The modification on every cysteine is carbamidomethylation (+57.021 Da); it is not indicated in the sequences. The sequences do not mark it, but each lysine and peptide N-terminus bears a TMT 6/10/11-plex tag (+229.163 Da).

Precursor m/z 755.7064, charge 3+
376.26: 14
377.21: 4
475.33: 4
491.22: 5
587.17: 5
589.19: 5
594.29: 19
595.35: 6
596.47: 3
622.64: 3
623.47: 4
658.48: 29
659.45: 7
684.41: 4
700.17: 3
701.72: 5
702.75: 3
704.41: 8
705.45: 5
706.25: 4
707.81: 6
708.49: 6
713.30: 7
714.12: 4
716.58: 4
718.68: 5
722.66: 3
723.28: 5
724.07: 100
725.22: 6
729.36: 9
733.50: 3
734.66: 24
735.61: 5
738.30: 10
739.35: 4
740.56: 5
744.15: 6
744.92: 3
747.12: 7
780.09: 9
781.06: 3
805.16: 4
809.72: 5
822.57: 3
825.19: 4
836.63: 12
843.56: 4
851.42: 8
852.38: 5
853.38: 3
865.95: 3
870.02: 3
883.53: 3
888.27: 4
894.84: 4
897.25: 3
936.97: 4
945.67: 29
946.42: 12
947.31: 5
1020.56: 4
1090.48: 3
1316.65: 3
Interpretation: AEDLPQMDDAVM(ox)DNVK
Probability: 90%
Close rivals: none close
Precursor mass error: -4.3 ppm
Intensity explained: 22%
Bonds covered: 5 of 15
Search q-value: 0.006
From protein: Dysferlin (Dysf, Q9ESD7)
Protein positions: 390-405
Taxon: Mus musculus
Neutral mass: 2264.097 Da
Order taken from the database: A1-Q6, M7-V11, D13-N14
Fragment ions: y1+ (376.26); y2+ (475.33); y4+ (704.41); y5+ (851.42); b6+ (883.53); b15++ (945.67); b10++ or b4+ (658.48); y1+ isotope (377.21); y4+ isotope (705.45); y5+ isotope (852.38)

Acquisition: The sample is from Mus musculus. Enzyme: trypsin. Measured on Orbitrap Fusion Lumos (CID). Expect fragment mass errors of up to 0.5 m/z.